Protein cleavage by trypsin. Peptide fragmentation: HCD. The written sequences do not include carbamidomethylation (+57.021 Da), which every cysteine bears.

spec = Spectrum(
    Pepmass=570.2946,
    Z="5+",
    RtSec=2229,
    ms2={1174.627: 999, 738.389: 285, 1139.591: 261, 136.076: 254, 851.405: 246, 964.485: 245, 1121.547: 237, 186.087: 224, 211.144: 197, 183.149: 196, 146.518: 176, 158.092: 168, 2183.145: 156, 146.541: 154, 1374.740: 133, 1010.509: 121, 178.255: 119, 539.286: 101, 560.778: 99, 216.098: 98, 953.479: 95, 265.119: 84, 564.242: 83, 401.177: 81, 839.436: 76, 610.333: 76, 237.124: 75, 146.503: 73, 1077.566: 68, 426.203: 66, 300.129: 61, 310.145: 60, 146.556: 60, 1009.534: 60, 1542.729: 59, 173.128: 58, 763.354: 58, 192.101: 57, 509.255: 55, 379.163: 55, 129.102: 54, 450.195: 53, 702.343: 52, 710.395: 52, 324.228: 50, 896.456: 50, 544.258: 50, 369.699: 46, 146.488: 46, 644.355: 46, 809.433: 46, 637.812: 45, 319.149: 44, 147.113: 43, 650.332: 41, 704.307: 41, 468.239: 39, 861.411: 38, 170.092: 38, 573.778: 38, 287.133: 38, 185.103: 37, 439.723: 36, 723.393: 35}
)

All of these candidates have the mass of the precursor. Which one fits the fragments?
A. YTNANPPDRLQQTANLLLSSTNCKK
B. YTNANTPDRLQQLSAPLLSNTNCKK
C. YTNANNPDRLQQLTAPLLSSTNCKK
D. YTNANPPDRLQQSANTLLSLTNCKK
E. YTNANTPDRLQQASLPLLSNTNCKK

Pick E, YTNANTPDRLQQASLPLLSNTNCKK. The b and y ion matches total 6 for A, 16 for B, 6 for C, 6 for D and 18 for E.

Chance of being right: 0.99
Fragment matches: [(1174.627, "y10"), (738.389, "PDRLQQ internal"), (136.076, "immonium Y"), (851.405, "y7"), (964.485, "y8"), (186.087, "NA internal"), (211.144, "LP internal"), (183.149, "LP-CO internal"), (158.092, "NA-CO internal"), (2183.145, "y19"), (1374.740, "y12"), (539.286, "y9(2+)"), (216.098, "TN internal"), (265.119, "b2"), (564.242, "b5"), (401.177, "TNAN internal"), (610.333, "PDRLQ internal"), (237.124, "a2"), (1077.566, "y9"), (426.203, "y7(2+)"), (300.129, "NAN internal"), (1542.729, "b14-H2O"), (379.163, "b3"), (129.102, "y1-H2O"), (450.195, "b4"), (324.228, "LPL internal"), (644.355, "y11(2+)"), (637.812, "b11(2+)"), (147.113, "y1"), (650.332, "y5"), (573.778, "b10(2+)"), (287.133, "TNA internal"), (723.393, "y13(2+)")]